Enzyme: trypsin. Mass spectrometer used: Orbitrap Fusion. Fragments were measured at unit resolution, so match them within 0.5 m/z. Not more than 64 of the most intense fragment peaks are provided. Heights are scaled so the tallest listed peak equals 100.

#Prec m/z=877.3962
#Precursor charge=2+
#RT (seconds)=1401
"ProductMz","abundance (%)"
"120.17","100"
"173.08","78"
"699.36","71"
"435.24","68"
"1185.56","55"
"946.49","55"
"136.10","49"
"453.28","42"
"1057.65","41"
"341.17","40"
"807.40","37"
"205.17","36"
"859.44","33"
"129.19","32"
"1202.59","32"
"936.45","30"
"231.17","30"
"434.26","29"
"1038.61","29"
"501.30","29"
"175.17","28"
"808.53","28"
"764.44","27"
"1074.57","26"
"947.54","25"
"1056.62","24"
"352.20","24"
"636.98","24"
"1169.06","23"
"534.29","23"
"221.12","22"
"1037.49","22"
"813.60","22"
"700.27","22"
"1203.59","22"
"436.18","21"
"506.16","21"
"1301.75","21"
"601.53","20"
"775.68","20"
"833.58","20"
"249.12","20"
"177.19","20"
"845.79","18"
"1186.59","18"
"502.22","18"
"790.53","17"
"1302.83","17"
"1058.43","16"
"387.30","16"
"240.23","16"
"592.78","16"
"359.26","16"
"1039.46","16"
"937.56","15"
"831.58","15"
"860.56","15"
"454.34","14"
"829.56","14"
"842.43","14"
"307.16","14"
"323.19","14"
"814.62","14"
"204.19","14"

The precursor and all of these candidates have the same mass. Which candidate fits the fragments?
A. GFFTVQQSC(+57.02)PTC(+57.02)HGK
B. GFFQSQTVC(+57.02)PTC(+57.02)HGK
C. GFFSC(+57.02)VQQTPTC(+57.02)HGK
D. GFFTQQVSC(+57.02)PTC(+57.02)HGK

Answer: A
Looking at matched b and y ions, we get 15 for A, 8 for B, 8 for C and 12 for D.

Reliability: 99%
What each peak is: 120.17 immonium F; 699.36 y6; 435.24 b4-H2O; 1185.56 y10-NH3; 946.49 y8; 453.28 b4; 341.17 y3; 205.17 b2; 859.44 y7; 129.19 y1-H2O; 1202.59 y10; 501.30 y4; 1074.57 y9; 947.54 y8 M+1; 352.20 b3; 534.29 b5-H2O; 1037.49 b9-H2O; 700.27 y6 M+1; 1203.59 y10 M+1; 436.18 b4-H2O M+1; 1301.75 y11; 177.19 a2; 1186.59 y10-NH3 M+1; 790.53 b7-H2O; 1302.83 y11 M+1; 860.56 y7 M+1; 454.34 b4 M+1; 842.43 y7-NH3; 323.19 y3-H2O; 204.19 y2